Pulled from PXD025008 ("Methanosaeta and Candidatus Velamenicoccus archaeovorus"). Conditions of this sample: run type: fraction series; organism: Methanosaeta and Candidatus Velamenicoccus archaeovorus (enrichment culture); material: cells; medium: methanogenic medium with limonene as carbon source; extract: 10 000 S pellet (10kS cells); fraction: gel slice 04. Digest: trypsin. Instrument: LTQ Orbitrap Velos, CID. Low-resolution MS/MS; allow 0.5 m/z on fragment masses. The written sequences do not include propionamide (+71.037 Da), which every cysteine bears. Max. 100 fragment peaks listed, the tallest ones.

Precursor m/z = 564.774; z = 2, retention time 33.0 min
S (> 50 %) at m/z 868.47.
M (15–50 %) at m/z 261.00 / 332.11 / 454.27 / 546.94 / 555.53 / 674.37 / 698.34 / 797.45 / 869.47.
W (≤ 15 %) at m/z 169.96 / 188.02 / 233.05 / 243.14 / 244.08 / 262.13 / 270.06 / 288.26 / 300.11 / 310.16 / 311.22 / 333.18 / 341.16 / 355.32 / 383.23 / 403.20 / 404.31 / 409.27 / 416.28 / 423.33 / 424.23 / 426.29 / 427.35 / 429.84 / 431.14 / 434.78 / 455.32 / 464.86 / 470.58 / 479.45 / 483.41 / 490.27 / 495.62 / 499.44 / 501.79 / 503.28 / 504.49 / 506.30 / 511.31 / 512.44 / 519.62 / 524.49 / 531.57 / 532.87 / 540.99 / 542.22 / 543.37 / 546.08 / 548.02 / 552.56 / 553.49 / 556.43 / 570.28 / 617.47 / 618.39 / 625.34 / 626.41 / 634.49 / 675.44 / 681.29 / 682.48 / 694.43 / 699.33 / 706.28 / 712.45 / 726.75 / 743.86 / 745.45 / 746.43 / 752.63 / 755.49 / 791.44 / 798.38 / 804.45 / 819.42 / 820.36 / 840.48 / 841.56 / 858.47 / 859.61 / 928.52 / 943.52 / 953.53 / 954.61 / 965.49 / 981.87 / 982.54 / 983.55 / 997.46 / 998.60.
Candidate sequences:
1. MEAVQM(+15.99)LYK: 99%
PTMs: oxidation on M6 | Elemental formula: C49H81N11O15S2 | Monoisotopic mass: 1127.5355 Da | Explained intensity: 57% | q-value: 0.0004 | Measured neutral mass: 1127.533 Da
Assigned peaks: 233.05 -> a2 | 261.00 -> b2 | 310.16 -> y2 | 332.11 -> b3 | 403.20 -> a4 | 423.33 -> y3 | 424.23 -> y3 isotope | 431.14 -> b4 | 434.78 -> y7++ | 555.53 -> precursor-H2O++ | 570.28 -> y4 | 681.29 -> y5-NH3 | 682.48 -> y5-NH3 isotope | 698.34 -> y5 | 699.33 -> y5 isotope | 797.45 -> y6 | 798.38 -> y6 isotope | 819.42 -> b7 | 820.36 -> b7 isotope | 868.47 -> y7 | 869.47 -> y7 isotope | 982.54 -> b8 | 983.55 -> b8 isotope | 997.46 -> y8 | 998.60 -> y8 isotope